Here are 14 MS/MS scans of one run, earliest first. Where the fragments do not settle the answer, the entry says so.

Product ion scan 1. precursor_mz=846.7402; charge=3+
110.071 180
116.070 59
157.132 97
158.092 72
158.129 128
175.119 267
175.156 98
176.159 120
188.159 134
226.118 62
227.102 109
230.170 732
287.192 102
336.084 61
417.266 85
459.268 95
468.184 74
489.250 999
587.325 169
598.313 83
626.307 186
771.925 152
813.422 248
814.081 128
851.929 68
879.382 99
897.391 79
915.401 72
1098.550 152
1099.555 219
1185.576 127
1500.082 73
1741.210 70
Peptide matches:
* (tmt)-GSDHS(ph)SDK(tmt)SPSTPEQGVQR selected as M+1 (0.50)
* (tmt)-GSDHSS(ph)DK(tmt)SPSTPEQGVQR selected as M+1 (0.40)
* (tmt)-GSDHSSDK(tmt)S(ph)PSTPEQGVQR selected as M+1 (0.05)
Precursor neutral mass: 2537.199 Da (M+1 peak)
Assigned peaks (top candidate): immonium H (110.071), y1-NH3 (158.092), y1 (175.119), int. PE (227.102), tag ion (230.170), b1 (287.192), y4 (459.268), b3 (489.250), y5 (587.325), a4 (598.313), b4 (626.307), y12^2+ (771.925), y7 (813.422), b7-H3PO4 (897.391), y10 (1098.550), y10 M+1 (1099.555), y11 (1185.576)

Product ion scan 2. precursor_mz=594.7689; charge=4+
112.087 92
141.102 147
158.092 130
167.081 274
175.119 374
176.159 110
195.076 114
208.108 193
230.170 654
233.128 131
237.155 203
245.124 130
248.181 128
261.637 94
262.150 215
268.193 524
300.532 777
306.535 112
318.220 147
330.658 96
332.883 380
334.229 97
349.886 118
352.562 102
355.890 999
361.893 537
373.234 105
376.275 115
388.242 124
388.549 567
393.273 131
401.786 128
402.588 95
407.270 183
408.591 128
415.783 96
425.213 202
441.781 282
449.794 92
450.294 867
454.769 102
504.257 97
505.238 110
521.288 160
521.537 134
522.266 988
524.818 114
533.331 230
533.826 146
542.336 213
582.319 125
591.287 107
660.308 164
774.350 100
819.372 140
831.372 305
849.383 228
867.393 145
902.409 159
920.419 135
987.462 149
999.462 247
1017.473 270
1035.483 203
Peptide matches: unknown
Precursor neutral mass: 2375.046 Da

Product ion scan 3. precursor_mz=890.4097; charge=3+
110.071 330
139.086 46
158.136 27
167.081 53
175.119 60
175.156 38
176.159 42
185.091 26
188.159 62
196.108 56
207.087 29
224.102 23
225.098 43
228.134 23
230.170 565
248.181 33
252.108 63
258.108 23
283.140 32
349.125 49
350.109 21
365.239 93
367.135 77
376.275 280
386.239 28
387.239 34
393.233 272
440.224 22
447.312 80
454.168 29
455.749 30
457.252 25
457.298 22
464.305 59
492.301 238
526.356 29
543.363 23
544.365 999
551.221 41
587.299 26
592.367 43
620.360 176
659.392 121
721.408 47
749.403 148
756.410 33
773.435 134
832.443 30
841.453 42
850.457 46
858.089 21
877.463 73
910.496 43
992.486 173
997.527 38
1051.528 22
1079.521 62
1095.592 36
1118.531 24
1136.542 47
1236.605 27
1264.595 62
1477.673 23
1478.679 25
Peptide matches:
* (tmt)-YVQEQDSGQSGS(ph)PSHNDPAK(tmt) (0.70)
* (tmt)-YVQEQDSGQS(ph)GSPSHNDPAK(tmt) (0.25)
Precursor neutral mass: 2668.207 Da
Assigned peaks (top candidate): immonium H (110.071), int. PS-H2O (167.081), int. PS (185.091), int. SH-H2O (207.087), int. SH (225.098), int. VQ (228.134), tag ion (230.170), int. HN (252.108), int. QE (258.108), a1 (365.239), int. HND (367.135), y1 (376.275), b1 (393.233), y2 (447.312), int. SHND (454.168), y6^2+ (455.749), a2 (464.305), b2 (492.301), y3-H2O (526.356), y3 (544.365), int. PSHND (551.221), a3 (592.367), b3 (620.360), y4 (659.392), a4 (721.408), b4 (749.403), y5-NH3 (756.410), y5 (773.435), b5 (877.463), y6 (910.496), b6 (992.486), y7 (997.527), a7 (1051.528), b7 (1079.521), b8-H2O (1118.531), b8 (1136.542), a9 (1236.605), b9 (1264.595), b12-H3PO4 (1477.673), b12-H3PO4 M+1 (1478.679)

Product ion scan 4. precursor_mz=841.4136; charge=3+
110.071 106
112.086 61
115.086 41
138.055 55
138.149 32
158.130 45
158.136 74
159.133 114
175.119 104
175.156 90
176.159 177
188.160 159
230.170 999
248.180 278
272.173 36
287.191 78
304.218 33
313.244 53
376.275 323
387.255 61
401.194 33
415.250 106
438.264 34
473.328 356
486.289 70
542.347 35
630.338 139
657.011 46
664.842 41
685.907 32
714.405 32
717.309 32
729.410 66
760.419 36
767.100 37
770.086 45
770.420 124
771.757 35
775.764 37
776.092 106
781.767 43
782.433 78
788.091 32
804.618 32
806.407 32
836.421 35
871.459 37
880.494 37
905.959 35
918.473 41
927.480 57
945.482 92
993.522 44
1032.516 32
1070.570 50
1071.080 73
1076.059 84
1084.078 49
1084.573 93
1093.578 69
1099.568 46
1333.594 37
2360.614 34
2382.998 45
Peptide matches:
* (tmt)-GQAGSVSESARS(ph)EGRIS(ph)PK(tmt) selected as M+1 (0.95)
Calculated monoisotopic mass: 2520.2140 Da; Precursor neutral mass: 2521.219 Da (M+1 peak)
Assigned peaks: immonium R-NH3 (112.086), tag ion (230.170), b1 (287.191), y1 (376.275), a2 (387.255), b2 (415.250), y2 (473.328), b3 (486.289), y3-H3PO4 (542.347), b5 (630.338), b12-H3PO4^2+ (664.842), b6 (729.410), b8-H2O (927.480), b8 (945.482), b9 (1032.516)

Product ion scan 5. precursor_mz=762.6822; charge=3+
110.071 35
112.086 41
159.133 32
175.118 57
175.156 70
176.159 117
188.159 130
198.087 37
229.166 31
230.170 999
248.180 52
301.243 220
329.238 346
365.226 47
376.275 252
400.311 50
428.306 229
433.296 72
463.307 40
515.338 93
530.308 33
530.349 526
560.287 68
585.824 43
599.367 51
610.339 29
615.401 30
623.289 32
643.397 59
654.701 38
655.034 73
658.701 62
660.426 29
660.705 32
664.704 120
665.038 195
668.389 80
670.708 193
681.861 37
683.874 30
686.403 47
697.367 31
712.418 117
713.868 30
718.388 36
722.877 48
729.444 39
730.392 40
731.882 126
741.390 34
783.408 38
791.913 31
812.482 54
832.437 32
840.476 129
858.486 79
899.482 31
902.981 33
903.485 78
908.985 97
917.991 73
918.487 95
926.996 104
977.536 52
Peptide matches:
* (tmt)-VVSQSQPGS(ph)RS(ph)SS(ph)PGK(tmt) (0.55)
* (tmt)-VVSQS(ph)QPGSRS(ph)SS(ph)PGK(tmt) (0.10)
* (tmt)-VVSQS(ph)QPGS(ph)RSSS(ph)PGK(tmt) (0.10)
* (tmt)-VVSQSQPGSRS(ph)S(ph)S(ph)PGK(tmt) (0.05)
Precursor neutral mass: 2285.025 Da
Assigned peaks (top candidate): immonium R-NH3 (112.086), tag ion (230.170), a1 (301.243), b1 (329.238), y1 (376.275), a2 (400.311), b2 (428.306), y2 (433.296), b3 (515.338), y3 (530.349), y4-H3PO4 (599.367), a4 (615.401), b4 (643.397), y5-H3PO4 (686.403), b5-H2O (712.418), b6-H2O (840.476), b6 (858.486)

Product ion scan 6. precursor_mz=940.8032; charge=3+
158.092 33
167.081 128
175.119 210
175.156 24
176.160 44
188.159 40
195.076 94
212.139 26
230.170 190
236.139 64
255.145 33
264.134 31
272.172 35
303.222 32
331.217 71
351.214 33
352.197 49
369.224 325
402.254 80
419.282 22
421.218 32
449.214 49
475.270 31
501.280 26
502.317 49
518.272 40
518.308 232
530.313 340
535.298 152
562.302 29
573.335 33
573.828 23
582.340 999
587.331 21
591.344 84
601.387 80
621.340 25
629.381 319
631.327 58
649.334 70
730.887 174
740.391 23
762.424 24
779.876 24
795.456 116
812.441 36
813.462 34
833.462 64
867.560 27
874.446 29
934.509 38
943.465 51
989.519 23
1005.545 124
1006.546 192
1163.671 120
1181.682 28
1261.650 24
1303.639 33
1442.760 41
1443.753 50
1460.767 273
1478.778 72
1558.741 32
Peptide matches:
* (tmt)-TIQESSNLNEEDTGVTNRDLISR (0.20)
* (tmt)-TWVTGLRYLMAGISDEDS(ph)LARR selected as M+1 (0.20)
* (tmt)-T(ph)WVTGLRYLMAGISDEDSLARR selected as M+1 (0.05)
Precursor neutral mass: 2819.388 Da
Assigned peaks (top candidate): y1-NH3 (158.092), y1 (175.119), tag ion (230.170), a1 (303.222), b1 (331.217), b7 (989.519)

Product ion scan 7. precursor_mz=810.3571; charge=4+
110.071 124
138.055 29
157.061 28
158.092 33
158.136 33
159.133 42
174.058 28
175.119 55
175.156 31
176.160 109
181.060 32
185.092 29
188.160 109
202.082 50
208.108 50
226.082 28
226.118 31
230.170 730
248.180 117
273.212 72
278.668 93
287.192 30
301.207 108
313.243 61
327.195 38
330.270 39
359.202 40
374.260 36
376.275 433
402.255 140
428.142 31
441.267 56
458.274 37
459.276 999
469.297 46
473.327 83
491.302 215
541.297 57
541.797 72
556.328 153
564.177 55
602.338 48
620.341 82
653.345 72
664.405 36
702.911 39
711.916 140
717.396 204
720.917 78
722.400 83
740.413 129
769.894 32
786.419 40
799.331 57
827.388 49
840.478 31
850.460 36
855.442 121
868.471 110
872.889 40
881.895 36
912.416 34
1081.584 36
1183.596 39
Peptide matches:
* (tmt)-ATGPPSQNS(ph)NIGTGRGSEGDC(cam)S(ph)PEDK(tmt) selected as M+2 (0.45)
* (tmt)-ATGPPSQNSNIGTGRGS(ph)EGDC(cam)S(ph)PEDK(tmt) selected as M+2 (0.20)
* (tmt)-ATGPPSQNSNIGT(ph)GRGSEGDC(cam)S(ph)PEDK(tmt) selected as M+2 (0.10)
Precursor neutral mass: 3237.399 Da (M+2 peak)
Assigned peaks (top candidate): int. PS (185.092), tag ion (230.170), a1 (273.212), b1 (301.207), y4^2+ (359.202), a2 (374.260), y1 (376.275), b2 (402.255), b3-H2O (441.267), b3 (459.276), y2 (491.302), b4 (556.328), y3-H2O (602.338), y3 (620.341), y4 (717.396), b6-H2O (722.400), b6 (740.413), y5-H3PO4 (786.419), a7 (840.478), b7-H2O (850.460), b7 (868.471), y15-H3PO4^2+ (881.895)

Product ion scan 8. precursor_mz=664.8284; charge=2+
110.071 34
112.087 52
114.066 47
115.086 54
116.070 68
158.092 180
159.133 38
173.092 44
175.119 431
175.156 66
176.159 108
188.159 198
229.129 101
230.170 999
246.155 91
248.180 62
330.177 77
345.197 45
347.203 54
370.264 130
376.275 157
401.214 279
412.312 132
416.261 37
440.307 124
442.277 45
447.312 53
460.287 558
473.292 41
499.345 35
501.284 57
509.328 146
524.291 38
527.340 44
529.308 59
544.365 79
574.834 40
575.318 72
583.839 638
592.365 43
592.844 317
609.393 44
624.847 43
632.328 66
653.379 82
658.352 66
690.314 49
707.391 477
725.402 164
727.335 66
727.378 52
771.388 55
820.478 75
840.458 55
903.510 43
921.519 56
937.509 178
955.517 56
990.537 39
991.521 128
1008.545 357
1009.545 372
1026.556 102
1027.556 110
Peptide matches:
* (tmt)-PLS(ph)M(ox)DLTAR (0.99)
Calculated monoisotopic mass: 1327.6410 Da; Precursor mass error: +0.9 ppm; Precursor neutral mass: 1327.642 Da
Assigned peaks: immonium R-NH3 (112.087), y1-NH3 (158.092), y1 (175.119), y2-NH3 (229.129), tag ion (230.170), y2 (246.155), y3-NH3 (330.177), y3 (347.203), a2 (412.312), b2 (440.307), y4-H2O (442.277), y4 (460.287), b3-H3PO4 (509.328), y5 (575.318), y6-CH4SO (658.352), b5-H3PO4 (771.388)

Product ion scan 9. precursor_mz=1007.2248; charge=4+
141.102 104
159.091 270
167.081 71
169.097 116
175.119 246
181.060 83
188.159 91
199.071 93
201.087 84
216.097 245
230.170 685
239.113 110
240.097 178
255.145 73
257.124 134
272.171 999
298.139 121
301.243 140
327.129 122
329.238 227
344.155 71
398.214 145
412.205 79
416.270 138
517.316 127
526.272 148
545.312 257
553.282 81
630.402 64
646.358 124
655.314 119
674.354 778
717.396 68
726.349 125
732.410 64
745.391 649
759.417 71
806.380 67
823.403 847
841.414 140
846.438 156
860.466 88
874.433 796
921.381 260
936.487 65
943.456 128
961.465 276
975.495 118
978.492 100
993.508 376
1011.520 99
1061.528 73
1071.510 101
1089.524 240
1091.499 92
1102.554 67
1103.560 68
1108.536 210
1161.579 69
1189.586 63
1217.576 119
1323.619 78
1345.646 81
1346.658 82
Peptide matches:
* (tmt)-VSEEAESQQQWDTSK(tmt)GEQVSQN(deam)GLPAEQGS(ph)PR (0.90)
Calculated monoisotopic mass: 4024.8693 Da; Precursor mass error: +0.2 ppm; Precursor neutral mass: 4024.870 Da
Assigned peaks: int. PA-CO (141.102), immonium W (159.091), int. PA (169.097), y1 (175.119), int. EA (201.087), int. SQ (216.097), tag ion (230.170), y2-NH3 (255.145), int. QQ (257.124), y2 (272.171), int. PAE (298.139), a1 (301.243), b1 (329.238), int. SQQ (344.155), y4-H3PO4 (398.214), y8-H3PO4^2+ (412.205), b2 (416.270), a3 (517.316), y5-H3PO4 (526.272), b3 (545.312), a4 (646.358), y6-H3PO4 (655.314), b4 (674.354), a5 (717.396), y7-H3PO4 (726.349), b5 (745.391), y8-H3PO4 (823.403), a6 (846.438), b6 (874.433), y8 (921.381), y9-H3PO4 (936.487), b7-H2O (943.456), b7 (961.465), y10-H3PO4 (993.508), a8 (1061.528), b8-H2O (1071.510), b8 (1089.524), y11-H3PO4 (1108.536), b17^2+ (1189.586), b9 (1217.576), y13-H3PO4 (1323.619), b10 (1345.646), b20^2+ (1346.658)

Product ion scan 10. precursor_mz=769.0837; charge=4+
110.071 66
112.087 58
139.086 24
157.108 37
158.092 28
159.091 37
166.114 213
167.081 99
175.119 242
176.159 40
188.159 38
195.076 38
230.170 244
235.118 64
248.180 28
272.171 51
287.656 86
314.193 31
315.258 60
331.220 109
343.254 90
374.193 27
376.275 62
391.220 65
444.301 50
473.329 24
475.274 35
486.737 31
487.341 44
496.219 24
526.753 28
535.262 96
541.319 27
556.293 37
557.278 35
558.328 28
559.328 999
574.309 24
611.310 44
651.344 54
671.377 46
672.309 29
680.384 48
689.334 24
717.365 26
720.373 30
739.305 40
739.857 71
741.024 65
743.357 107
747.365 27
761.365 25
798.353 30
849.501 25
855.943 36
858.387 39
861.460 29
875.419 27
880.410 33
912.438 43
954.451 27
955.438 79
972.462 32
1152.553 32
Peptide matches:
* (tmt)-LTDPHRAPS(ph)DTGS(ph)LS(ph)PPWDQDRR (0.55)
* (tmt)-LTDPHRAPS(ph)DT(ph)GSLS(ph)PPWDQDRR (0.35)
* (tmt)-LTDPHRAPS(ph)DT(ph)GS(ph)LSPPWDQDRR (0.05)
Precursor neutral mass: 3072.306 Da
Assigned peaks (top candidate): immonium H (110.071), immonium R-NH3 (112.087), y1-H2O (157.108), y1-NH3 (158.092), immonium W (159.091), y2^2+ (166.114), y1 (175.119), tag ion (230.170), int. PH (235.118), y4^2+ (287.656), y2-NH3 (314.193), a1 (315.258), y2 (331.220), b1 (343.254), int. PHR (391.220), b2 (444.301), b6^2+ (475.274), y7^2+ (486.737), int. PPWD (496.219), y8-NH3^2+ (526.753), y8^2+ (535.262), b3-H2O (541.319), y4-H2O (556.293), y4-NH3 (557.278), b3 (559.328), y4 (574.309), b10-H3PO4^2+ (651.344), y5-NH3 (672.309), y5 (689.334), int. PPWDQD (739.305), int. PWDQDR (798.353), y6-NH3 (858.387), y6 (875.419), y7-H2O (954.451), y7-NH3 (955.438), y7 (972.462)

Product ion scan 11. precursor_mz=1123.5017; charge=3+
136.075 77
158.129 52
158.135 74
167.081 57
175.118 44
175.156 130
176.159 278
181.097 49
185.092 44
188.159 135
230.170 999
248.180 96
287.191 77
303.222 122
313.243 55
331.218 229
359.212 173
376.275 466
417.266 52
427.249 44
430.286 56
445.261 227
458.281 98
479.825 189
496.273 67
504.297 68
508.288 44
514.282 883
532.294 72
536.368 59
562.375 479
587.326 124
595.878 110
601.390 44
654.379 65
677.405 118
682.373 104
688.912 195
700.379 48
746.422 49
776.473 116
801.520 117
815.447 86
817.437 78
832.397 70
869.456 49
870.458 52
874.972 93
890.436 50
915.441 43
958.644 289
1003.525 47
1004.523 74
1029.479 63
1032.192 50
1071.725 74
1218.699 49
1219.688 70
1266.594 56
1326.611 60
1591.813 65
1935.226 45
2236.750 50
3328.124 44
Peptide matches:
* (tmt)-TNSPAY(ph)S(ph)DIS(ph)DAGEDGEGK(tmt)VDSVK(tmt) (0.65)
* (tmt)-TNS(ph)PAY(ph)S(ph)DISDAGEDGEGK(tmt)VDSVK(tmt) (0.10)
* (tmt)-TNS(ph)PAYS(ph)DIS(ph)DAGEDGEGK(tmt)VDSVK(tmt) (0.10)
* (tmt)-TNS(ph)PAY(ph)SDIS(ph)DAGEDGEGK(tmt)VDSVK(tmt) (0.10)
Precursor neutral mass: 3367.483 Da
Assigned peaks (top candidate): immonium Y (136.075), int. SP-H2O (167.081), int. SP (185.092), tag ion (230.170), a1 (303.222), b1 (331.218), y1 (376.275), a2 (417.266), b2-H2O (427.249), b2 (445.261), a3 (504.297), b3-H2O (514.282), b3 (532.294), y3 (562.375), y7^2+ (595.878), y4 (677.405), b5-H2O (682.373), y9^2+ (688.912), b5 (700.379), y10^2+ (746.422), y5 (776.473), y13^2+ (874.972)

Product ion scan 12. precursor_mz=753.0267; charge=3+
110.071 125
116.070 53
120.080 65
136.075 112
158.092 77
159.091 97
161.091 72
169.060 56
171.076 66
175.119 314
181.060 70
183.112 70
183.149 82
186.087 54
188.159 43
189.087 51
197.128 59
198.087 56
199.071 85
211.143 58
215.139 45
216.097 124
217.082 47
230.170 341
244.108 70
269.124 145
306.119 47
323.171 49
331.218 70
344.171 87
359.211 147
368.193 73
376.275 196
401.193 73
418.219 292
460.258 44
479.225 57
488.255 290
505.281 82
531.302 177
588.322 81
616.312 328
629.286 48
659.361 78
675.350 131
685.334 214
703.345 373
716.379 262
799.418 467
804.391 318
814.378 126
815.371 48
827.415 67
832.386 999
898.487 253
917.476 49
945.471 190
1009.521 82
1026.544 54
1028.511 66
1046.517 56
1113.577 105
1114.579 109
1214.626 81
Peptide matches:
* (tmt)-EEQSQ(deam)IT(ph)SQVTGQIGWR (0.80)
* (tmt)-EEQSQITSQVT(ph)GQIGWR selected as M+1 (0.10)
Precursor neutral mass: 2256.058 Da
Assigned peaks (top candidate): y1-NH3 (158.092), immonium W (159.091), y1 (175.119), int. GQ (186.087), int. SQ(deam)-CO (189.087), int. QS-H2O (198.087), int. SQ(deam)-H2O (199.071), int. QS (216.097), int. SQ(deam) (217.082), tag ion (230.170), int. GW (244.108), a1 (331.218), y2-NH3 (344.171), b1 (359.211), y3-NH3 (401.193), y3 (418.219), a2 (460.258), b2 (488.255), y4 (531.302), a3 (588.322), b3 (616.312), y5 (659.361), a4 (675.350), b4-H2O (685.334), b4 (703.345), y6 (716.379), y7-H2O (799.418), a5 (804.391), b5-H2O (814.378), b5 (832.386), y8-H2O (898.487), a6 (917.476), b6 (945.471), y9-H2O (1026.544), b7-H3PO4 (1028.511), y10-H2O (1113.577), y10-H2O M+1 (1114.579), y11-H3PO4 (1214.626)

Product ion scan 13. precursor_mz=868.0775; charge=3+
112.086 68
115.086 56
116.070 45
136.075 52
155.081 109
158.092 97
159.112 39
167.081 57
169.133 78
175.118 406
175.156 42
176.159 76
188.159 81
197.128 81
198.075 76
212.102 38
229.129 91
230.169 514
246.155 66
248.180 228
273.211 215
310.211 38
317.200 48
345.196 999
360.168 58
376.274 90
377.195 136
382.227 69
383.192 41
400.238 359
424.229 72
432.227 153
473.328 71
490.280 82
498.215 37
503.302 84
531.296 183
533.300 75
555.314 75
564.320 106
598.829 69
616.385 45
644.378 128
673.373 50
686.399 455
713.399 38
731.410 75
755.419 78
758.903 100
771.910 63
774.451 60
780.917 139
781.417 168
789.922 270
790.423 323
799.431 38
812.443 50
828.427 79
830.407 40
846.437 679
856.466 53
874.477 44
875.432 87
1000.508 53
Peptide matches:
* (tmt)-N(deam)S(ph)VLSDPGLDS(ph)PRTSPVIMAR (0.90)
Calculated monoisotopic mass: 2601.2114 Da; Precursor mass error: -0.3 ppm; Precursor neutral mass: 2601.211 Da
Assigned peaks: immonium R-NH3 (112.086), y1-NH3 (158.092), y1 (175.118), y2-NH3 (229.129), tag ion (230.169), y2 (246.155), int. PVI (310.211), a1 (317.200), b1 (345.196), y3-NH3 (360.168), y3 (377.195), int. DPGL (383.192), y4 (490.280), y10-H2O^2+ (555.314), y10^2+ (564.320), y11-H3PO4^2+ (598.829), y6 (686.399), b5-H3PO4 (713.399), y7-H2O (755.419), y15-H3PO4^2+ (789.922), y15-H3PO4^2+ M+1 (790.423), b6-H3PO4 (828.427), y8-H2O (856.466), y8 (874.477)

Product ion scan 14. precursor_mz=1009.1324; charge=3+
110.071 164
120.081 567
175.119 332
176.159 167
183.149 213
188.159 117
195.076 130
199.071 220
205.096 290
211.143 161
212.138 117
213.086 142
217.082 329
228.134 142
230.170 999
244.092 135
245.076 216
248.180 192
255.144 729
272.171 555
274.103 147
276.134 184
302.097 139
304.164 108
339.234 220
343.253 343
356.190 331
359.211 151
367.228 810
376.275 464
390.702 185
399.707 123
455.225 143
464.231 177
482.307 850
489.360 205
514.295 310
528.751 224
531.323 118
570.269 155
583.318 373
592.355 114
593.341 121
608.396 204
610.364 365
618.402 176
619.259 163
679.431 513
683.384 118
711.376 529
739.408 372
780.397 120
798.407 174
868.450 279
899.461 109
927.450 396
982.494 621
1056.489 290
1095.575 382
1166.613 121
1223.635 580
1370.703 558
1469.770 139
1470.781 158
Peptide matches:
* (tmt)-HFS(ph)QSEETGNEVFGALNEEQPLPR selected as M+1 (0.85)
* (tmt)-HFSQS(ph)EETGNEVFGALNEEQPLPR selected as M+1 (0.15)
Calculated monoisotopic mass: 3023.3865 Da; Precursor neutral mass: 3024.375 Da (M+1 peak)
Assigned peaks (top candidate): immonium H (110.071), immonium F (120.081), y1 (175.119), int. PL-CO (183.149), int. SE-H2O (199.071), int. FG (205.096), int. PL (211.143), int. SE (217.082), int. LN (228.134), tag ion (230.170), int. NE (244.092), y2-NH3 (255.144), y2 (272.171), int. FGA (276.134), int. VFG (304.164), a1 (339.234), b4-H3PO4^2+ (356.190), b1 (367.228), b5-H3PO4^2+ (399.707), b6-H3PO4^2+ (464.231), y4 (482.307), b2 (514.295), b7-H3PO4^2+ (528.751), b3-H3PO4 (583.318), y5-NH3 (593.341), y5 (610.364), b8-H2O^2+ (619.259), b4-H3PO4 (711.376), y6 (739.408), b5-H3PO4 (798.407), y7 (868.450), b6-H3PO4 (927.450), y8 (982.494), b7-H3PO4 (1056.489), y9 (1095.575), y10 (1166.613), y11 (1223.635), y12 (1370.703), y13 (1469.770), y13 M+1 (1470.781)

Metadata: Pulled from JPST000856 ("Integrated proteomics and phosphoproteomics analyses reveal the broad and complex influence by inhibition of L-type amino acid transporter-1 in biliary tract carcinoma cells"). Sampled organism(s): Homo sapiens. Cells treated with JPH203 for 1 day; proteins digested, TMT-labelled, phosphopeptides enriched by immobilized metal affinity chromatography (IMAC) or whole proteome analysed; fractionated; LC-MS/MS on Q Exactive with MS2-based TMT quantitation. Enzyme used for proteolysis: trypsin. For these measurements the instrument was Q Exactive.